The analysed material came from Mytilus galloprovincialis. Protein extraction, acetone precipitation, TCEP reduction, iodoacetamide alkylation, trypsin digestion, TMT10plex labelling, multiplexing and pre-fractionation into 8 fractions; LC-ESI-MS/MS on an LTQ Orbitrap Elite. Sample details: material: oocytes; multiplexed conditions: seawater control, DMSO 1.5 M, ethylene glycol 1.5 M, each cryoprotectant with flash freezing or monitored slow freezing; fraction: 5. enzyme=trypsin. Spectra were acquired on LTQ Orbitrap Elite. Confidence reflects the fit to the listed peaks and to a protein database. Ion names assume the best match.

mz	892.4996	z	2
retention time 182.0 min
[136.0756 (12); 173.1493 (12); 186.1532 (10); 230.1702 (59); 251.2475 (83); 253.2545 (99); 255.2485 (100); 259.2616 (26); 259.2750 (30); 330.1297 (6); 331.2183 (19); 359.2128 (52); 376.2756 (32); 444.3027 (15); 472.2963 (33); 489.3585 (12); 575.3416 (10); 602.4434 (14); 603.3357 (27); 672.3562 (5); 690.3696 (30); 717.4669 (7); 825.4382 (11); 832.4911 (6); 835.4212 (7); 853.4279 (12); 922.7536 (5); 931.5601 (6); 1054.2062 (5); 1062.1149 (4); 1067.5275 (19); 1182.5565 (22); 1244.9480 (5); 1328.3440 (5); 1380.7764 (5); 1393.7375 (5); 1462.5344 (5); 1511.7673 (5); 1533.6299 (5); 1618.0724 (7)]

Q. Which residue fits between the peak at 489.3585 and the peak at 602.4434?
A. The gap comes to 113.0849. The residue that fits is leucine or isoleucine (L/I), residue mass 113.0841.

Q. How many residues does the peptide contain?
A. Residues: 11.

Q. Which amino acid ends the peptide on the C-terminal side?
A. K, lysine.

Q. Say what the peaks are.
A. 376.2756 (y1) | 489.3585 (y2) | 602.4434 (y3) | 717.4669 (y4) | 832.4911 (y5) | 931.5601 (y6) | 359.2128 (b1) | 472.2963 (b2) | 603.3357 (b3) | 690.3696 (b4) | 853.4279 (b5) | 1067.5275 (b7) | 1182.5565 (b8) | 672.3562 (b4-H2O) | 835.4212 (b5-H2O) | 331.2183 (a1) | 444.3027 (a2) | 575.3416 (a3) | 825.4382 (a5) | 330.1297 (internal-VDD) | 136.0756 (imm Y) | 230.1702 (intact tag)

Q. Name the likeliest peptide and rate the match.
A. (tmt)-ELMSYVDDILK(tmt) (0.99)

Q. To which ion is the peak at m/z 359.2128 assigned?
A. The peak at m/z 359.2128 belongs to b1, i.e. the first residue (E), charge 1+.